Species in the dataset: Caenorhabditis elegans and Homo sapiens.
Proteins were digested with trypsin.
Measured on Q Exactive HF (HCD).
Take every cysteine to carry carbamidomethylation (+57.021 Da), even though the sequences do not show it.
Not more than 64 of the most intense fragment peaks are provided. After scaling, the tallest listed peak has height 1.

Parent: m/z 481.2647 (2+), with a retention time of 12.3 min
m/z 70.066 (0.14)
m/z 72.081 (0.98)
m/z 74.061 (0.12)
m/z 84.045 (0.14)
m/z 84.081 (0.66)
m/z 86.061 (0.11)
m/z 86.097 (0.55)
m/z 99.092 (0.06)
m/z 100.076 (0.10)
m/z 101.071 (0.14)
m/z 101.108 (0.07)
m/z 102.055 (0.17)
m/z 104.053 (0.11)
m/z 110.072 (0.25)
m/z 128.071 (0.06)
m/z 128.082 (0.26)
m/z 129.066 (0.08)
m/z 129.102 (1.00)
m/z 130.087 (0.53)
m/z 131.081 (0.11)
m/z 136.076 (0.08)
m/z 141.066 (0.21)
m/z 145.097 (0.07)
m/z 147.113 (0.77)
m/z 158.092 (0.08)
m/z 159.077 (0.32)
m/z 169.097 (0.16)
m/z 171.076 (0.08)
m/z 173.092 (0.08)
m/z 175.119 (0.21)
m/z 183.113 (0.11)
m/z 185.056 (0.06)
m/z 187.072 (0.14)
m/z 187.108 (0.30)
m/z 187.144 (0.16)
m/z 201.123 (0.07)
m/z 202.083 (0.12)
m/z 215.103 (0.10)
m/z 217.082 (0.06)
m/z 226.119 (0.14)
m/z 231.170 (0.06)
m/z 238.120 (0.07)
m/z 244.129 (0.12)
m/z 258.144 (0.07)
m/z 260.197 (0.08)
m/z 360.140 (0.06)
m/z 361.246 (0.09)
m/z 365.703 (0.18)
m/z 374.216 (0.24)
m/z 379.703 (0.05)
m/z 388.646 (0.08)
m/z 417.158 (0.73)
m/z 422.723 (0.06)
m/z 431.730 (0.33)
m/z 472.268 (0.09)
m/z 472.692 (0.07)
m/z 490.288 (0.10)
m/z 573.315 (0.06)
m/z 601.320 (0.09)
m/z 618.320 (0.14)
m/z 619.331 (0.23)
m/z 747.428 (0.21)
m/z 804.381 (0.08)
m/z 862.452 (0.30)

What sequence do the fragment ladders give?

For precursor m/z 481.2647 and charge 2+: neutral mass 960.515 Da.

y series read C-terminus first; origin at water plus a proton (19.018):
y1 147.113: +128.095 = K
y2 260.197: +113.084 = L/I
y3 361.246: +101.049 = T
y4 490.288: +129.042 = E
y5 619.331: +129.043 = E
y6 747.428: +128.097 = K
y7 862.452: +115.024 = D
MH+ - last y ion: 99.07 = V

The matched sequence, VDKEETIK, has a theoretical mass of 960.513 Da. The steps do not tell L from I, so the letters chosen there are not shown by the ladders.

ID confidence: 0.99
Peak identities: 147.113: y1 +K, 260.197: y2 +I, 361.246: y3 +T, 490.288: y4 +E, 619.331: y5 +E, 747.428: y6 +K, 374.216: y6^2, 862.452: y7 +D, 431.730: y7^2, 215.103: b2 +VD, 129.102: y1-18, 130.087: y1-17, 601.320: y5-18, 365.703: y6-17^2, 422.723: y7-18^2, 187.108: a2, 244.129: internal-DK, 258.144: internal-KE, 360.140: internal-EET, 72.081: imm. V, 74.061: imm. T, 84.045: imm. E-18, 84.081: imm. K-17, 86.097: imm. L/I, 101.108: imm. K, 102.055: imm. E